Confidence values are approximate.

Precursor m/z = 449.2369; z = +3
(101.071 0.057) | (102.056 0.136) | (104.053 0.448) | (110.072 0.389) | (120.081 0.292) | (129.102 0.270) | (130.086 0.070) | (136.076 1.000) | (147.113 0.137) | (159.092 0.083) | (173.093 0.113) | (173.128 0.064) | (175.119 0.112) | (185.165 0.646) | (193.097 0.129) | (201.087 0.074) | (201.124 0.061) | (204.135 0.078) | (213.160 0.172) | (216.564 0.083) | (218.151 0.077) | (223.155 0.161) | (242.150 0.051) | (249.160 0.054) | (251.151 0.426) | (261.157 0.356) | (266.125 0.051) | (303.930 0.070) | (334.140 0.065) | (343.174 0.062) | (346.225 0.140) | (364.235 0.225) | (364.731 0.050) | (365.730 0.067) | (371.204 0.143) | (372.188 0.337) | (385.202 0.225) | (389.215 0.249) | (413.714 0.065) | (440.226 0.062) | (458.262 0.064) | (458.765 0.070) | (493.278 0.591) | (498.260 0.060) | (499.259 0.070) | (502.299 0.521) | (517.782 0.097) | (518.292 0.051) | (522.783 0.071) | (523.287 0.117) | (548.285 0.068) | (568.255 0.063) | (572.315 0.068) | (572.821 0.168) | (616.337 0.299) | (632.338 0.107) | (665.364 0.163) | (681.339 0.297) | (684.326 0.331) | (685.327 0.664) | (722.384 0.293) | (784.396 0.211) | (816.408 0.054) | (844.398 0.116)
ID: HLIEMGYLQGGK (prob. 0.99)
Mods: none
Monoisotopic mass: 1344.6860 Da
Error: +2.1 ppm
Intensity explained: 57%
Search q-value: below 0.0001
Observed mass: 1344.689 Da
Peak labels:
* 136.08 = Y immonium
* 493.28 = b4
* 502.30 = y5
* 104.05 = M immonium
* 251.15 = b2
* 110.07 = H immonium
* 261.16 = y3
* 372.19 = y4-NH3
* 681.34 = b6
* 722.38 = y7
* 129.10 = y1-H2O
* 389.22 = y4
* 364.24 = b3
* 665.36 = y6
* 223.16 = a2
* 371.20 = y4-H2O
* 346.23 = b3-H2O
* 147.11 = y1
* 102.06 = E immonium
* 844.40 = b7
* 204.14 = y2
* 130.09 = y1-NH3
* 548.29 = y10^2+
* 101.07 = Q immonium
* 816.41 = a7
* 242.15 = int(LQ)

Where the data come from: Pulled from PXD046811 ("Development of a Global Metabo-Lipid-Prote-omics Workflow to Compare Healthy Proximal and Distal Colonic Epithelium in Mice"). The origin of the sample is Mus musculus. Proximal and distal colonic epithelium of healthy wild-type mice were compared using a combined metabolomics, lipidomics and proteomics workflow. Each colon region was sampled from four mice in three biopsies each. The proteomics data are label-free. Sample conditions: genotype: wild type; health: healthy. Digestion protease: trypsin. The spectra come from Q Exactive HF-X, and fragmentation was by HCD.